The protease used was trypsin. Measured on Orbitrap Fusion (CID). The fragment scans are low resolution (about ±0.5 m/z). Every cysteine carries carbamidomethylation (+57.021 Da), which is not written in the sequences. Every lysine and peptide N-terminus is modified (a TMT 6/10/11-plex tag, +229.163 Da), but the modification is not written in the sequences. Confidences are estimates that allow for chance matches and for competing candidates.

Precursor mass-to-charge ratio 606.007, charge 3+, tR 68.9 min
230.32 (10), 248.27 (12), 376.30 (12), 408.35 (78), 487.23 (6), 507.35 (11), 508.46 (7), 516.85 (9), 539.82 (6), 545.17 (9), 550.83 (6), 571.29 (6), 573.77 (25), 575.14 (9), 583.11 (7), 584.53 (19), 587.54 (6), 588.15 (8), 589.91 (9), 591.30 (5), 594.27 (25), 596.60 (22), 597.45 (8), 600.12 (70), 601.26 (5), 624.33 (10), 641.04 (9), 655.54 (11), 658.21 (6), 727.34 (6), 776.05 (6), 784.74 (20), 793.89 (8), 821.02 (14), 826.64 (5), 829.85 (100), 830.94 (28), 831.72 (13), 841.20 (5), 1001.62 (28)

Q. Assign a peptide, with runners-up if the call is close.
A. KIDCGGGYMK
Certainty: high

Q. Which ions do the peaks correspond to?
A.
* 376.30 = y1
* 408.35 = b3++
* 507.35 = y2
* 516.85 = b5++
* 573.77 = b7++
* 587.54 = b1
* 600.12 = p-H2O+++
* 655.54 = b8++
* 727.34 = y4
* 1001.62 = y7

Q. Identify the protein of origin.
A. Calnexin 1 (PAPYR_8154, A0ABQ8UFE8), residues 141 to 150.